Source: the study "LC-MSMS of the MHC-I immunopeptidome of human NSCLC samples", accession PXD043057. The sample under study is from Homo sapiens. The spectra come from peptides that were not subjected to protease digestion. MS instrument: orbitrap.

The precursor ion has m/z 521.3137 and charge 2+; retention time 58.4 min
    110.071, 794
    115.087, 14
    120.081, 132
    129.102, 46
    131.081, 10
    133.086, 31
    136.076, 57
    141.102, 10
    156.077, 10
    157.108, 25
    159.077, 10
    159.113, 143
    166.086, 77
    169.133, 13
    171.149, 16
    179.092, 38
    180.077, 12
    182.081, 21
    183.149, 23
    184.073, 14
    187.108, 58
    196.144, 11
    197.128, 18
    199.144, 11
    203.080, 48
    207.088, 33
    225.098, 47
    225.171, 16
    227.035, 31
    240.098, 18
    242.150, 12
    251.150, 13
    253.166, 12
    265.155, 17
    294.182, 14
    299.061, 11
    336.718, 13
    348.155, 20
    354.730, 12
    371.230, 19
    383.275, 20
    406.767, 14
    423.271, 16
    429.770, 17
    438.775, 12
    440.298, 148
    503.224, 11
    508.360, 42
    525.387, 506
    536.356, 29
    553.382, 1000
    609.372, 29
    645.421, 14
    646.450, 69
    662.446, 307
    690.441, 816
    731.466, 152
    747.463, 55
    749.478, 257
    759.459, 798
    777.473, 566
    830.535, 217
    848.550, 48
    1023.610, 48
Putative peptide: RLLGIHSVF
Est. probability: 99%
Modifications: none
Chemical formula: C49H80N14O11
Precursor mass error: -0.2 ppm
Cleavages seen: 6 of 8
Taxon: Homo sapiens
Measured neutral mass: 1040.613 Da
Residues the ladder does not order: R1-L3
Peak identities: b_5 = 553.382, b_6 = 690.441, b_7-H2O = 759.459, imm(H) = 110.071, b_7 = 777.473, a_5 = 525.387, a_6 = 662.446, a_7 = 749.478, b_4 = 440.298, internal SV-CO = 159.113, imm(F) = 120.081, y_1 = 166.086, internal SV = 187.108, internal HS = 225.098, internal HS-H2O = 207.088, b_5-NH3 = 536.356, b_3 = 383.275, b_8-H2O^2 = 429.770, y_2 = 265.155, b_4-NH3 = 423.271, b_6-H2O^2 = 336.718, internal IH = 251.150, b_2-NH3 = 253.166, b_8^2 = 438.775